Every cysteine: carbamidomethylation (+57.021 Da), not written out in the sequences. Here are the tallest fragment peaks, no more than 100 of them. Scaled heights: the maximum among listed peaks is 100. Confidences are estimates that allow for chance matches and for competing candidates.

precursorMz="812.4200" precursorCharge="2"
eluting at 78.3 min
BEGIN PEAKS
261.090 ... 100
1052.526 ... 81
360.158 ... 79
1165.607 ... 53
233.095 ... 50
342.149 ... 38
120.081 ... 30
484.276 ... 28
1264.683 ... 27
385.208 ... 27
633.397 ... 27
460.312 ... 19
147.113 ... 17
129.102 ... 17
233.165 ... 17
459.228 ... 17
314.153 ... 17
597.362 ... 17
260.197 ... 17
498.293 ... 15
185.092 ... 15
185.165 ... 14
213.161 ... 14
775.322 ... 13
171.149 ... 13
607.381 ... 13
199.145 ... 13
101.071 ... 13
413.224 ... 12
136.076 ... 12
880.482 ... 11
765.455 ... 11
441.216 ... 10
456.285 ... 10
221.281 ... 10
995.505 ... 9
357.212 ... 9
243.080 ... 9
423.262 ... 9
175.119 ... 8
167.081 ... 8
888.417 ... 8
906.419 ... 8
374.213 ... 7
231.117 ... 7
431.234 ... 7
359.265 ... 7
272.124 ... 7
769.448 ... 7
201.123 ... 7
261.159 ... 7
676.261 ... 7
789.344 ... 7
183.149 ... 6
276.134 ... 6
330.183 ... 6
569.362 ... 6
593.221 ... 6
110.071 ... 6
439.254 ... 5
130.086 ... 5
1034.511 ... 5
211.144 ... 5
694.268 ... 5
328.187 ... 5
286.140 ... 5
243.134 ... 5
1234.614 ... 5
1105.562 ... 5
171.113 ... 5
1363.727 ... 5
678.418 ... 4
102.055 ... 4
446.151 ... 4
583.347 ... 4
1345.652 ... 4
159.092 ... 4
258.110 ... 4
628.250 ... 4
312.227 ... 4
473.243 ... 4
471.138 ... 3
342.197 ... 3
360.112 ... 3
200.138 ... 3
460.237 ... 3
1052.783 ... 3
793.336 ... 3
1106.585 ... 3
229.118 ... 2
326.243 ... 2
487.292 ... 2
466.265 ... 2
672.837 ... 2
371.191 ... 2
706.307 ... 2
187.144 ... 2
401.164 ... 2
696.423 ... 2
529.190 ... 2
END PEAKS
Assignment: EMVVIGDDSAFTVLK
Match probability: 99%
Formula: C72H118N16O24S | Precursor mass error: +1.8 ppm | Bonds covered: 13 of 14 | Protein's organism: Homo sapiens
Assigned peaks: 102.06 a1; 120.08 Imm-F; 129.10 y1-H2O; 130.09 y1-NH3; 147.11 y1; 171.11 IG internal; 171.15 VV-CO internal; 185.17 VI-CO internal; 199.15 VV internal; 201.12 TV internal; 213.16 VI internal; 231.12 MV internal; 233.10 a2; 243.08 b2-H2O; 260.20 y2; 261.09 b2; 286.14 IGD internal; 312.23 VVI internal; 330.18 MVV internal; 342.15 b3-H2O; 359.27 y3; 360.16 b3; 385.21 VIGD internal; 401.16 IGDD internal; 431.23 a4; 441.22 b4-H2O; 459.23 b4; 460.31 y4; 607.38 y5; 678.42 y6; 765.46 y7; 880.48 y8; 995.51 y9; 1034.51 y10-H2O; 1052.53 y10; 1165.61 y11; 1264.68 y12

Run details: The sample was obtained from Homo sapiens. Recorded for this sample: material: liver tissue; method: LC-MS/MS, Q Exactive HF. Peptides were fragmented with HCD.